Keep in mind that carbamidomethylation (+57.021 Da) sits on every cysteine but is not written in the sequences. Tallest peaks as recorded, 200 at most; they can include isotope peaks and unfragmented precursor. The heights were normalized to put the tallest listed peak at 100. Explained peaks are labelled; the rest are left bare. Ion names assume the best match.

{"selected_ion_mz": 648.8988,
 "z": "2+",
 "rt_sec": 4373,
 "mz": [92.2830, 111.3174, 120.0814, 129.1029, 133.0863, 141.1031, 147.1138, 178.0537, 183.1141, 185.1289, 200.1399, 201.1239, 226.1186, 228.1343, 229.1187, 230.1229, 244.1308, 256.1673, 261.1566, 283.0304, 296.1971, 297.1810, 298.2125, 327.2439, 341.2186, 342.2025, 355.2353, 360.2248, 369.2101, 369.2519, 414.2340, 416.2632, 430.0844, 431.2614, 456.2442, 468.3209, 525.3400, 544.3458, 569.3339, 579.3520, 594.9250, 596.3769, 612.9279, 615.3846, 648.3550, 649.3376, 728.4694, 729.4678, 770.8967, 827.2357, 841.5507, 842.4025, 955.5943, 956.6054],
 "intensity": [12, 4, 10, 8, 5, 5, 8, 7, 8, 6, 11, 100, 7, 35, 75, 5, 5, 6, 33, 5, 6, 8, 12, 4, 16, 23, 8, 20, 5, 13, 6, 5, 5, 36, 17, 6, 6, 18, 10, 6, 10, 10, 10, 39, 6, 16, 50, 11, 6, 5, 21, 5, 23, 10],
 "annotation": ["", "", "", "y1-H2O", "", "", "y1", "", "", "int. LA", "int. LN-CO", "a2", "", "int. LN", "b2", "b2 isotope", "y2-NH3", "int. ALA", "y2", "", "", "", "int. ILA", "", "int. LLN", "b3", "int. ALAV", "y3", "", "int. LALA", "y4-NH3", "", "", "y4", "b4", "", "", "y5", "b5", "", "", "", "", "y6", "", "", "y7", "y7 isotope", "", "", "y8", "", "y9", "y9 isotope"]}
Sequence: DLLNILALAVNK
Probability correct: 99%
Monoisotopic mass: 1295.7813 Da; Intensity explained: 78%; Bonds covered: 10 of 11; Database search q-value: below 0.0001

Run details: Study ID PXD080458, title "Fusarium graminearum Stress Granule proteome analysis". Taxonomy: Fusarium graminearum. The sample: extract: stress granule-enriched fraction. The protein sample was treated with trypsin for digestion. Instrument = Q Exactive.